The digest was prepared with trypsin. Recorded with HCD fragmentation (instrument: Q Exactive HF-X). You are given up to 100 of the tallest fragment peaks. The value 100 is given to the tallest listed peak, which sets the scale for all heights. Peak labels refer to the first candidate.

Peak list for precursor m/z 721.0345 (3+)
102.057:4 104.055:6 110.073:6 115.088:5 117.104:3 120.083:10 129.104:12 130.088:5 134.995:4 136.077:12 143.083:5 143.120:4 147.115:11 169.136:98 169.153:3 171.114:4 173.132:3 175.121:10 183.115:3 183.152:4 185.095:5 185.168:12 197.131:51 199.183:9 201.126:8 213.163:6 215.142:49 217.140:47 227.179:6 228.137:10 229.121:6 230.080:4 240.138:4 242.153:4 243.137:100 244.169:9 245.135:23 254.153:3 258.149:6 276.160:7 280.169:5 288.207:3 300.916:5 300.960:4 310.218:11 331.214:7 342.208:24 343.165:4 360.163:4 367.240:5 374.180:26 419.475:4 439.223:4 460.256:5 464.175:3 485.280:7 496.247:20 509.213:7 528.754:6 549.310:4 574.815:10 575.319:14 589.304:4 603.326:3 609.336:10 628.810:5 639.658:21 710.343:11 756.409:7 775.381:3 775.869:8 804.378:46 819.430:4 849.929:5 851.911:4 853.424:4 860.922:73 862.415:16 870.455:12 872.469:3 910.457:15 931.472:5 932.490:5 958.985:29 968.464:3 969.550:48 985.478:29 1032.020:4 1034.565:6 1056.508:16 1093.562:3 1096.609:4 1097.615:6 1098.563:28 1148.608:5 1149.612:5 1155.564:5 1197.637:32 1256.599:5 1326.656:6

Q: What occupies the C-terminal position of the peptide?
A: Arginine, symbol R.

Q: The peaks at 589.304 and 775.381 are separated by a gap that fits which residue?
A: The gap comes to 186.077. The residue that fits is tryptophan (W), residue mass 186.079.

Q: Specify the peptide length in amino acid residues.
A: 18 residues long.

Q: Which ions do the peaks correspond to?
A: 860.922 y14++ | 217.140 a2 | 804.378 y13++ | 958.985 y16++ | 245.135 b2 | 639.658 y16+++ | 862.415 y7 | 1056.508 y8 | 910.457 y15++ | 136.077 imm Y | 710.343 y11++ | 310.218 internal PVL | 175.121 y1 | 775.869 y12++ | 331.214 y3 | 110.073 imm H | 104.055 imm M | 528.754 y8++ | 628.810 y10++ | 1155.564 y9 | 460.256 y4 | 367.240 internal PVLG | 102.057 imm E | 589.304 y5 | 851.911 y14-H2O++ | 775.381 y6

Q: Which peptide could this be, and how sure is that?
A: LMPVLGMYTVH[Carbamidomethyl]SWEEGVR, 90%